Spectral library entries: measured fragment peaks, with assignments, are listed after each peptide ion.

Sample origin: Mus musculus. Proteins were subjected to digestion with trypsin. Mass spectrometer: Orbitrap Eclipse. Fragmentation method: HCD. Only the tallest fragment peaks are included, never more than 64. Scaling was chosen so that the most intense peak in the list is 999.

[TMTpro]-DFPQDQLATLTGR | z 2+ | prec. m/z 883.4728
175.1193; 134 y1,
181.5969; 40,
181.6023; 392,
230.1703; 77,
232.1408; 41 y2,
305.2144; 78 whole tag,
333.1880; 59 y3,
341.1460; 67 int(PQD),
348.2565; 43,
420.2418; 551 b1,
446.2727; 57 y4,
451.3209; 46,
454.2272; 73,
469.2037; 53 int(PQDQ),
518.2579; 60,
536.2186; 40,
539.3160; 101 a2,
547.3203; 41 y5,
567.3099; 304 b2,
574.7986; 59,
582.2905; 42 int(PQDQL),
589.2734; 45,
618.3569; 56 y6,
731.4410; 76 y7,
792.4231; 69 b4,
816.9397; 49,
833.4292; 43,
841.4899; 58 y8-H2O,
842.4725; 48 y8-NH3,
859.4996; 849 y8,
859.5623; 48,
861.4634; 39,
874.4686; 95 precursor-H2O++,
874.9561; 43 precursor-NH3++,
907.4479; 143 b5,
947.5220; 65,
974.5278; 64 y9,
976.5234; 44,
1035.5073; 173 b6,
1046.5842; 107,
1080.5345; 41,
1102.5811; 51 y10,
1161.6099; 53,
1199.6379; 472 y11,
1219.6302; 49 b8,
1302.6687; 61 b9-H2O,
1328.6930; 60 y12-H2O,
1346.7054; 999 y12,
1356.6848; 45,
1390.6760; 45,
1461.7333; 121,
1534.7678; 44,
1536.7739; 132,
1566.8008; 40,
1587.7775; 68,
1588.7794; 75,
1590.7898; 78,
1592.7874; 94,
1593.7924; 108,
1604.8021; 401,
1605.8018; 621,
1608.8126; 359,
1609.8162; 608,
1610.8187; 733
Match probability: 99%

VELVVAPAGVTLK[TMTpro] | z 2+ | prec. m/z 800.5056
110.0714; 37,
120.0809; 36,
141.1022; 50 int(AP-CO),
148.7389; 38,
148.7433; 39,
148.7483; 80,
148.7532; 63,
148.7577; 126,
148.7629; 231,
148.7682; 163,
148.7731; 76,
148.7777; 98,
148.7827; 51,
148.7870; 41,
148.7918; 35,
169.0975; 68 int(AP),
171.1129; 63 int(VA),
181.6036; 140,
185.1648; 103 int(LV-CO),
199.1439; 85 int(VV),
201.1232; 97 a2,
213.1599; 85 int(LV),
226.1190; 102 int(PAG),
229.1184; 563 b2,
230.1703; 83,
243.1341; 89 int(EL),
270.1810; 46 int(VVA),
296.1760; 42,
297.1924; 51,
300.1555; 100,
305.2144; 82 whole tag,
312.2284; 55 int(LVV),
324.1917; 74 b3-H2O,
325.1870; 92 int(PAGV),
328.1869; 75,
342.2023; 675 b3,
368.2176; 49,
385.2442; 36,
388.2883; 50,
399.2238; 98,
408.2245; 36,
413.2397; 155,
413.2758; 116 a4,
418.2985; 41,
423.2609; 37 b4-H2O,
426.2345; 44 int(PAGVT),
441.2708; 290 b4,
451.3200; 577 y1,
467.2858; 36,
495.3195; 63 y7++,
512.3078; 145,
530.8372; 40 y8++,
564.4041; 279 y2,
566.3528; 35,
665.4517; 483 y3,
685.4225; 41,
764.5201; 94 y4,
778.4623; 102,
821.5412; 251 y5,
892.5777; 170 y6,
971.6191; 70 y7-H2O,
989.6309; 999 y7,
1060.6678; 331 y8,
1159.7383; 99 y9
Match probability: 99%